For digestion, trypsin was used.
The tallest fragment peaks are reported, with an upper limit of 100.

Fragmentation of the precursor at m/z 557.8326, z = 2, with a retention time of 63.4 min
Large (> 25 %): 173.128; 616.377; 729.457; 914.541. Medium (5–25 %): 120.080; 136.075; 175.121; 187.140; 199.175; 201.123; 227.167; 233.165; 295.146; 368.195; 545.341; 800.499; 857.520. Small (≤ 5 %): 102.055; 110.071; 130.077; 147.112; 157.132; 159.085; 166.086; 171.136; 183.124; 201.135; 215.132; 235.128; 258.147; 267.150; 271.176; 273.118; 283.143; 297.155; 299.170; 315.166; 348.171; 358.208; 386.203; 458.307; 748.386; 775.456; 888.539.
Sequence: SLGGALASLLGR
Chance of being right: 99%
Could also be: -
Monoisotopic mass: 1113.6506 Da
Error: +0.0 ppm
Share of listed intensity explained: 73%
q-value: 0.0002
Termini: one end was not made by the enzyme
Assignments: {"a2": 173.128, "y1": 175.121, "b2": 201.123, "b3": 258.147, "b4-H2O": 297.155, "LGGA internal": 299.170, "b4": 315.166, "a5": 358.208, "b5-H2O": 368.195, "b5": 386.203, "y4": 458.307, "y5": 545.341, "y6": 616.377, "y7": 729.457, "y8": 800.499, "y9": 857.520, "y10": 914.541}